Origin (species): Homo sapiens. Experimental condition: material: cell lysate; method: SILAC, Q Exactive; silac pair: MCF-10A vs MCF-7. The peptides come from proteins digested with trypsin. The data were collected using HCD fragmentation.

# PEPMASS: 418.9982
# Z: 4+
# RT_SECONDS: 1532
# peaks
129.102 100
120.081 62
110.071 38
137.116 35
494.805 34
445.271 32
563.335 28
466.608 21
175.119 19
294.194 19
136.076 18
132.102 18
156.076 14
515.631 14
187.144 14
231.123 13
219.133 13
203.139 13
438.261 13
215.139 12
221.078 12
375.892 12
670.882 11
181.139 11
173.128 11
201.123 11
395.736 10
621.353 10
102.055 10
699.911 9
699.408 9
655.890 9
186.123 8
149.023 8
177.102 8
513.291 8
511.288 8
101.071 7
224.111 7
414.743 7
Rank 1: KFSGKHVVFIAQRR (0.99)
Mass error: -2.9 ppm | Protein match: Small ribosomal subunit protein eS7 (RPS7, P62081) | Location: 86-99 | Species: Homo sapiens | Neutral mass: 1671.964 Da | Order not shown by the fragments: G4-K5, I10-R13
Fragment assignments:
175.119,y1
215.139,y5+++
395.736,y6++
445.271,y7++
494.805,y8++
563.335,y9++
375.892,y9+++
655.890,y11++
699.408,y12++
466.608,y12+++
515.631,y13+++
513.291,y4-NH3
414.743,p-NH3++++
186.123,internal GK
101.071,immonium Q
110.071,immonium H
120.081,immonium F
699.911,y12++ 13C